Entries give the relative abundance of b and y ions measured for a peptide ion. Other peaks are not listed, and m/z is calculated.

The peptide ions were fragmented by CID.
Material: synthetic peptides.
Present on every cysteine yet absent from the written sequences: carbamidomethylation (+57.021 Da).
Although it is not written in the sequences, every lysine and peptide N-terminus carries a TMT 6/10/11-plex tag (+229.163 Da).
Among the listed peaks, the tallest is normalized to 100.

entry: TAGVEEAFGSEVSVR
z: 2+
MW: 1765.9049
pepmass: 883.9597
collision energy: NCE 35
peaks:
(274.187,2) y_2
(331.218,26) b_1
(361.219,7) y_3
(367.196,2) y_7++
(402.255,31) b_2
(440.730,1) y_8++
(459.276,46) b_3
(460.288,60) y_4
(476.248,1) y_9++
(540.770,4) y_10++
(558.345,49) b_4
(589.330,12) y_5
(605.291,2) y_11++
(654.825,5) y_12++
(676.362,10) y_6
(683.336,1) y_13++
(687.387,74) b_5
(733.384,44) y_7
(816.430,100) b_6
(887.467,26) b_7
(951.489,81) y_9
(1034.536,44) b_8
(1080.532,66) y_10
(1091.557,18) b_9
(1178.589,14) b_10
(1209.575,71) y_11
(1307.632,44) b_11
(1308.643,42) y_12
(1365.664,51) y_13
(1406.700,28) b_12
(1436.702,65) y_14
(1493.732,12) b_13
(1592.801,17) b_14
//

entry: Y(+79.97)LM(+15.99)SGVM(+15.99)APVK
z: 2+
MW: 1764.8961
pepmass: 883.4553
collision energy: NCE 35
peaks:
(376.276,42) y_1
(445.273,10) y_6++
(473.200,19) b_1
(473.783,2) y_7++
(475.344,4) y_2
(572.397,100) y_3
(586.284,16) b_2
(643.434,46) y_4
(733.319,13) b_3
(790.469,25) y_5
(820.351,23) b_4
(889.538,3) y_6
(946.559,15) y_7
(976.441,33) b_6
(1033.591,20) y_8
(1123.477,23) b_7
(1180.627,7) y_9
(1194.514,43) b_8
(1291.567,1) b_9
(1293.711,11) y_10
(1390.635,30) b_10
//

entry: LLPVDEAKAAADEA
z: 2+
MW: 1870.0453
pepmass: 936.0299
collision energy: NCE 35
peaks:
(343.254,54) b_1
(456.338,81) b_2
(553.391,2) b_3
(652.460,4) b_4
(662.916,13) b_8++
(698.434,16) b_9++
(708.364,2) y_12++
(733.953,14) b_10++
(764.906,3) y_13++
(767.486,33) b_5
(769.471,17) b_11++
(826.985,100) b_12++
(891.506,32) b_13++
(896.529,8) b_6
(904.494,13) y_7
(967.566,3) b_7
(975.531,7) y_8
(1104.573,28) y_9
(1219.600,6) y_10
(1318.669,1) y_11
(1324.824,1) b_8
(1415.722,42) y_12
(1528.806,8) y_13
//

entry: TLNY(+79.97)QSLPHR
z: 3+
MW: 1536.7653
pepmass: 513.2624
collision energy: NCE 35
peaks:
(175.119,10) y_1
(205.119,14) y_3++
(261.661,6) y_4++
(305.177,2) y_5++
(312.178,5) y_2
(331.218,2) b_1
(409.231,100) y_3
(444.302,7) b_2
(490.721,24) y_7++
(522.315,12) y_4
(547.743,4) y_8++
(558.345,22) b_3
(609.347,30) y_5
(682.334,38) b_9++
(737.405,5) y_6
(801.375,13) b_4
(929.433,7) b_5
(1016.465,7) b_6
(1129.549,4) b_7
//

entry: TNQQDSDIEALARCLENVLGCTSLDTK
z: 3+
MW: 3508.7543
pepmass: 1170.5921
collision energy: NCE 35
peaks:
(376.276,5) y_1
(445.261,2) b_2
(477.323,30) y_2
(555.787,1) y_8++
(573.319,2) b_3
(592.350,3) y_3
(612.329,1) y_9++
(701.378,4) b_4
(705.434,3) y_4
(792.466,4) y_5
(816.405,31) b_5
(836.429,3) b_13++
(839.948,1) y_13++
(893.514,6) y_6
(903.437,3) b_6
(916.444,3) b_14++
(919.963,1) y_14++
(972.986,3) b_15++
(998.014,6) y_15++
(1018.464,32) b_7
(1033.532,7) y_16++
(1037.507,16) b_16++
(1053.545,6) y_7
(1090.074,5) y_17++
(1094.529,10) b_17++
(1110.566,18) y_8
(1125.593,12) y_18++
(1131.548,7) b_8
(1144.063,16) b_18++
(1190.114,5) y_19++
(1200.605,17) b_19++
(1223.650,10) y_9
(1229.116,5) b_20++
(1246.656,42) y_20++
(1260.591,9) b_9
(1304.170,1) y_21++
(1309.131,3) b_21++
(1322.719,3) y_10
(1331.628,5) b_10
(1347.686,29) y_22++
(1359.655,5) b_22++
(1403.171,3) b_23++
(1405.199,5) y_23++
(1436.762,12) y_11
(1444.712,6) b_11
(1459.713,8) b_24++
(1469.228,5) y_24++
(1515.749,6) b_12
(1517.226,100) b_25++
(1533.258,2) y_25++
(1565.804,5) y_12
(1567.750,6) b_26++
(1590.279,9) y_26++
(1678.888,7) y_13
(1838.919,2) y_14
//

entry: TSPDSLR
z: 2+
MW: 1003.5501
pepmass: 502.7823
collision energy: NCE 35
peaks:
(175.119,10) y_1
(288.203,2) y_2
(331.218,5) b_1
(375.235,100) y_3
(418.250,9) b_2
(490.262,4) y_4
(587.315,4) y_5
(630.330,97) b_4
(674.347,3) y_6
(717.362,9) b_5
(830.446,7) b_6
//

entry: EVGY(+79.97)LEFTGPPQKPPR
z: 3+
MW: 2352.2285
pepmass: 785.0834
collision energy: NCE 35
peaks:
(359.213,12) b_1
(363.745,2) y_4++
(369.224,12) y_3
(458.281,10) b_2
(476.301,3) y_6++
(515.303,4) b_3
(524.827,35) y_7++
(553.338,29) y_8++
(603.861,17) y_9++
(677.396,30) y_10++
(726.482,4) y_4
(741.917,4) y_11++
(758.332,100) b_4
(798.459,2) y_12++
(854.541,3) y_5
(871.416,6) b_5
(919.974,2) y_13++
(948.485,19) y_14++
(951.594,9) y_6
(993.013,24) b_13++
(998.019,16) y_15++
(1000.459,20) b_6
(1041.539,4) b_14++
(1048.646,10) y_7
(1090.066,9) b_15++
(1105.668,7) y_8
(1147.527,6) b_7
(1206.716,3) y_9
(1248.575,1) b_8
(1305.597,4) b_9
(1627.761,1) b_12
//

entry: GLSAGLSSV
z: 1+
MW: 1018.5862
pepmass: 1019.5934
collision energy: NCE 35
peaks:
(287.192,3) b_1
(400.276,21) b_2
(487.308,35) b_3
(558.345,38) b_4
(615.366,86) b_5
(728.450,100) b_6
(815.482,81) b_7
(902.514,42) b_8
//

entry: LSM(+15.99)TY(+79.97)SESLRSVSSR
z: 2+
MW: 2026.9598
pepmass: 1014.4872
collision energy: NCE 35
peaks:
(343.254,23) b_1
(349.183,13) y_3
(430.286,27) b_2
(446.254,3) y_8++
(448.251,11) y_4
(510.775,4) y_9++
(535.283,34) y_5
(554.291,1) y_10++
(577.322,10) b_3
(675.806,8) y_11++
(678.369,12) b_4
(691.385,20) y_6
(726.330,2) y_12++
(747.349,8) b_10++
(790.865,5) b_11++
(799.848,10) y_13++
(804.469,28) y_7
(840.399,8) b_12++
(843.364,30) y_14++
(883.915,7) b_13++
(891.501,100) y_8
(921.399,17) b_5
(927.431,23) b_14++
(1020.543,2) y_9
(1107.575,12) y_10
(1137.474,51) b_7
(1224.506,4) b_8
(1337.590,4) b_9
(1350.605,19) y_11
(1451.653,24) y_12
(1493.691,14) b_10
(1580.723,6) b_11
(1598.688,5) y_13
(1679.791,5) b_12
(1685.720,15) y_14
(1766.823,1) b_13
(1853.855,5) b_14
//

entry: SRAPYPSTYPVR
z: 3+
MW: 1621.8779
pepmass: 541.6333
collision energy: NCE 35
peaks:
(175.119,33) y_1
(237.155,18) b_2++
(267.655,4) y_4++
(272.674,15) b_3++
(317.202,1) b_1
(321.200,3) b_4++
(371.240,28) y_3
(402.732,29) b_5++
(410.222,21) y_7++
(451.258,10) b_6++
(473.303,6) b_2
(491.753,7) y_8++
(494.774,12) b_7++
(534.303,14) y_4
(545.298,12) b_8++
(575.798,3) y_10++
(626.830,86) b_9++
(635.351,16) y_5
(641.393,2) b_4
(653.849,11) y_11++
(675.356,35) b_10++
(722.383,22) y_6
(724.890,100) b_11++
(804.457,6) b_5
(819.436,52) y_7
(982.499,2) y_8
(1079.552,5) y_9
(1089.589,2) b_8
(1150.589,1) y_10
(1252.652,2) b_9
//

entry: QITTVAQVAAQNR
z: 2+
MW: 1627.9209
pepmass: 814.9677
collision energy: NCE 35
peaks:
(289.162,2) y_2
(358.229,63) b_1
(417.220,3) y_3
(471.313,43) b_2
(488.258,11) y_4
(529.291,2) y_10++
(559.295,28) y_5
(572.361,28) b_3
(636.357,1) y_12++
(658.363,20) y_6
(673.408,32) b_4
(772.477,49) b_5
(786.422,94) y_7
(843.514,28) b_6
(857.459,74) y_8
(956.527,30) y_9
(971.572,38) b_7
(1057.575,43) y_10
(1070.641,32) b_8
(1141.678,27) b_9
(1158.623,100) y_11
(1212.715,12) b_10
(1271.707,67) y_12
(1340.774,6) b_11
(1454.816,10) b_12
//

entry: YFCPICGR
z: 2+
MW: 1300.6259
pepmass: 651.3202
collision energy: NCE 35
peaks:
(232.140,4) y_2
(301.658,2) y_5++
(392.171,9) y_3
(393.234,43) b_1
(455.207,1) y_7++
(505.255,2) y_4
(540.302,31) b_2
(602.308,46) y_5
(700.333,74) b_3
(762.339,40) y_6
(797.385,9) b_4
(909.407,93) y_7
(910.469,100) b_5
(1070.500,17) b_6
(1127.521,14) b_7
//